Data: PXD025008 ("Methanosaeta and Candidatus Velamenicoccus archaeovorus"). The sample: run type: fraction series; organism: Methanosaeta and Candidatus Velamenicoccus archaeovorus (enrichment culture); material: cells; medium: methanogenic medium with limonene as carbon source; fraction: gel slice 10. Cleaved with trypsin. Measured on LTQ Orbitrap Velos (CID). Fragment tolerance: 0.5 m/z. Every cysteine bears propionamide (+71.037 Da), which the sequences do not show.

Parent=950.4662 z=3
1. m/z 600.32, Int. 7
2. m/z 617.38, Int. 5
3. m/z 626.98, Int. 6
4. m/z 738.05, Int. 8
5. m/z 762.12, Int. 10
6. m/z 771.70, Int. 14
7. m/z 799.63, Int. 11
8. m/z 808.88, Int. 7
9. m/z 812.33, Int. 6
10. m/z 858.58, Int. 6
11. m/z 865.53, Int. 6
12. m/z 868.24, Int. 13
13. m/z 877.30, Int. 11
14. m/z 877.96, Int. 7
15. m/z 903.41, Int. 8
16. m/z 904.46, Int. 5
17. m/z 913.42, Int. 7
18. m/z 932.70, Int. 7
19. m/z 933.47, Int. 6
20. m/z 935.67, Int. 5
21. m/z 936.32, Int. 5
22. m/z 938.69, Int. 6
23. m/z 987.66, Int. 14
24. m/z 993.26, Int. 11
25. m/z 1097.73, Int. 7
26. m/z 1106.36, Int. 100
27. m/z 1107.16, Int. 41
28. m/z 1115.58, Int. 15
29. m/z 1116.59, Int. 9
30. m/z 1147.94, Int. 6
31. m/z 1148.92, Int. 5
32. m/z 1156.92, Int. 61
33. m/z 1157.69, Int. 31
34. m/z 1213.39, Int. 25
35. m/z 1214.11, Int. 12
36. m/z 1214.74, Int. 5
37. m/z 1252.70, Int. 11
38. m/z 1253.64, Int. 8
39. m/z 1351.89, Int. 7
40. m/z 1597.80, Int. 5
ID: GYGFITPESGKDVFVHYSAIQGEGYK
How sure: good, 90%
Other possibilities: none close
Molecular formula: C132H189N31O40
Calculated mass: 2848.3708 Da
Precursor error: +2.1 ppm
Cleavages seen: 5 of 25
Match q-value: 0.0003
Order taken from the database: G1-Y2, G3-F4, P7-H16, Y17-K26
Annotation: y20++ = 1106.36, y21++ = 1156.92, y22++ = 1213.39, y10+ = 1115.58, y21+++ = 771.70, b16++ = 868.24, y24+++ = 877.30, y18++ or b18++ = 993.26, y14++ or b15++ = 799.63, y11+ or b12+ = 1252.70, y10+ isotope = 1116.59, y20+++ = 738.05